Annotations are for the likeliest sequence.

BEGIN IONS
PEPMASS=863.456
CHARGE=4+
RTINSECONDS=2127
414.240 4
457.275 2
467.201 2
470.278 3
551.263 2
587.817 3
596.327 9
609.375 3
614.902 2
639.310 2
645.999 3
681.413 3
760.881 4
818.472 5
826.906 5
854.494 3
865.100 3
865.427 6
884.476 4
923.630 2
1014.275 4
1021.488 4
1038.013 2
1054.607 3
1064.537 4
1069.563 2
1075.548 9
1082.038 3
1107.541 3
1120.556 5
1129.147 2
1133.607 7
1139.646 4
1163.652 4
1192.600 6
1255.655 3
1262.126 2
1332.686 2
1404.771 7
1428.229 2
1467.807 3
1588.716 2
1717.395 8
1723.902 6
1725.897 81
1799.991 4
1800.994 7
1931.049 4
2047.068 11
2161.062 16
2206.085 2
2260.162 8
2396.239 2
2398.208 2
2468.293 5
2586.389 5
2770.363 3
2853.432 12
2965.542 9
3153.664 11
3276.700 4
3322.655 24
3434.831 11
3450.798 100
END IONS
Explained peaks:
| m/z | ion |
|---|---|
| 414.240 | b4 |
| 587.817 | b12-NH3++ |
| 596.327 | b12++ |
| 681.413 | y5 |
| 760.881 | b15++ |
| 818.472 | y6 |
| 884.476 | b9 |
| 1054.607 | b11 |
| 1133.607 | y9 |
| 1404.771 | y12 |
| 1725.897 | precursor++ |
| 1799.991 | y16 |
| 1800.994 | y16 13C |
| 1931.049 | y17 |
| 2047.068 | b20 |
| 2161.062 | y19 |
| 2260.162 | y20 |
| 2468.293 | y22 |
| 2770.363 | b27 |
| 2853.432 | y26 |
| 3276.700 | b31 |
| 3322.655 | y31 |
| 3450.798 | precursor |
Candidate: KVADALTNAVAHVDDMPNALSALSDLHAH(cam)KLR
P(correct): 25%
Runners-up: KVADALTNAVAHVDDMPNALSALSDLHAHK(cam)LR [15%]
Precursor neutral mass: 3449.795 Da

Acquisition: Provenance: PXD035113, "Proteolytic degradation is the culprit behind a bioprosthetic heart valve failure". Taxon: Homo sapiens. The enzyme used for digestion was trypsin. Data were collected on maXis.